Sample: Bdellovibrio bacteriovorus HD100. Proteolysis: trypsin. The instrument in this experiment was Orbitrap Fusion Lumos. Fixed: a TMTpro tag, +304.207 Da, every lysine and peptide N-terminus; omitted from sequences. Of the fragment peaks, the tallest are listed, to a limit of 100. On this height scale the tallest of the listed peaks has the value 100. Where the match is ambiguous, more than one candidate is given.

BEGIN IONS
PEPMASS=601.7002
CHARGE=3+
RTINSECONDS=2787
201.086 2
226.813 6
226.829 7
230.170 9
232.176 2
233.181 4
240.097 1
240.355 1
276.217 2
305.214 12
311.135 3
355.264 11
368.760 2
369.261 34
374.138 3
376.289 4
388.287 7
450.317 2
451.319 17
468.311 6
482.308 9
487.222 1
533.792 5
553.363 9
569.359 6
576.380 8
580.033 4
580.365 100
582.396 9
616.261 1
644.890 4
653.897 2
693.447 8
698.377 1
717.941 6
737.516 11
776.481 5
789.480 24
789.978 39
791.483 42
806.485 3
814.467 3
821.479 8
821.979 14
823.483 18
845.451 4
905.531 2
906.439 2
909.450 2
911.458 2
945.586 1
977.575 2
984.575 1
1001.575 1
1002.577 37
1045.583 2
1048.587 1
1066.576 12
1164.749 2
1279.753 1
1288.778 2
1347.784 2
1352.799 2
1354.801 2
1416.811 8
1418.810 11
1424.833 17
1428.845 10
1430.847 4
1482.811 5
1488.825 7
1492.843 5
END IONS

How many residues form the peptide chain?
A total of 7 residues.

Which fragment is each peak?
y1 +K at 451.32; y2 +E at 580.37; y3 +I at 693.45; y6 +PEM[+15.9949] at 1066.58; y6++ at 533.79; b1 +K at 737.52; b1++ at 369.26; b3++ +PE at 482.31; y4-CH4SO at 776.48; y5-CH4SO at 905.53; y6-CH4SO at 1002.58; b6-CH4SO at 1288.78; internal-PEM[+15.9949] at 374.14; internal-PEM[+15.9949]I at 487.22; internal-PEM[+15.9949]IE at 616.26; intact tag at 305.21

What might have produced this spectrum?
{"KPEM[+15.9949]IEK": 0.99}

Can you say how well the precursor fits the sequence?
Using the theoretical m/z of 601.7004, one obtains an error of -0.3 ppm.

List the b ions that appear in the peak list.
b1 and b3.